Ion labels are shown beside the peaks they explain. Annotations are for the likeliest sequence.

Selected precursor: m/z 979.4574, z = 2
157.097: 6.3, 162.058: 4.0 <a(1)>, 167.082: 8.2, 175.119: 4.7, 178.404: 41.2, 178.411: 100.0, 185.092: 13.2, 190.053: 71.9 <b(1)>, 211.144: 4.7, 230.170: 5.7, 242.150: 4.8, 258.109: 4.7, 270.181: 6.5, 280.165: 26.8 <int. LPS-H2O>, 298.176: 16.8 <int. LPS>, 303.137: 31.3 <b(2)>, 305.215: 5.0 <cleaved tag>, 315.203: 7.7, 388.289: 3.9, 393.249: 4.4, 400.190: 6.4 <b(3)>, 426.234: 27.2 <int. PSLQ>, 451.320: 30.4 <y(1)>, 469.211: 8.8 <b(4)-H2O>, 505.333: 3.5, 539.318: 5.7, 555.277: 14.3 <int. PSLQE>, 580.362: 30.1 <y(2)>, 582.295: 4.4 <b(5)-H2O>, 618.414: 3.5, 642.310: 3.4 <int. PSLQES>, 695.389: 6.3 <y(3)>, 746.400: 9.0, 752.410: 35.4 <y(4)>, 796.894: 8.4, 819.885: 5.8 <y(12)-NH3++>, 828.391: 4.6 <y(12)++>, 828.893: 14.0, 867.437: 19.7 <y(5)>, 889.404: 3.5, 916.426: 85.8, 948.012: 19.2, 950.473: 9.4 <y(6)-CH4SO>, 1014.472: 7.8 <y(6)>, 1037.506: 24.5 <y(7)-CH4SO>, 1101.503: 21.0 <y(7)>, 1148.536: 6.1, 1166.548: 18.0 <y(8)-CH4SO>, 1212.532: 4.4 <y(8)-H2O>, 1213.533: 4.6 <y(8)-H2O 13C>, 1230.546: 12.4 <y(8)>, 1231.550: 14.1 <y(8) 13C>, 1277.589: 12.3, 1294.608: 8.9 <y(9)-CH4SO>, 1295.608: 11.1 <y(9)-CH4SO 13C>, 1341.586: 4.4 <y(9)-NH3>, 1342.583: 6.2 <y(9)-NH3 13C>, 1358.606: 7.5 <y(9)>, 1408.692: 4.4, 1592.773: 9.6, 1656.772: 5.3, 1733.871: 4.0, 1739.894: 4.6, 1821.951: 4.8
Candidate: [Acetyl]-M[Oxidation]LPSLQESM[Oxidation]DGDEK[TMTpro]
Estimated probability: 99%
Close rivals: nothing close
PTMs: acetylation on the N-terminus, oxidation on M1, oxidation on M9 and a TMTpro tag on K14
Elemental formula: C74[13C]7H133N17[15N]2O32S2
Monoisotopic mass: 1956.8981 Da
Explained intensity: 55%
Bonds covered: 12 of 13
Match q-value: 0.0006
Source protein: Protein Njmu-R1 (C17orf75, Q9HAS0)
Taxon: Homo sapiens
Neutral mass: 1956.900 Da

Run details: The sample material stems from Homo sapiens. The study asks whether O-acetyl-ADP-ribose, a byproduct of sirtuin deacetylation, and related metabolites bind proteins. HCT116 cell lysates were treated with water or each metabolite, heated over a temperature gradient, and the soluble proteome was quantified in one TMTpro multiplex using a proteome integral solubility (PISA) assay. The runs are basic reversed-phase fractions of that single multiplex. Recorded for this sample: strain: HCT116; material: cell lysate; extract: soluble fraction after 48-58 °C heat gradient; multiplexed treatments: water control, O-acetyl-ADP-ribose, ADP-ribose, nicotinamide, NAD, AMP (1 mM each). Proteins were cut into peptides with trypsin. Fragmentation was carried out by HCD, with Orbitrap Fusion Lumos as the instrument.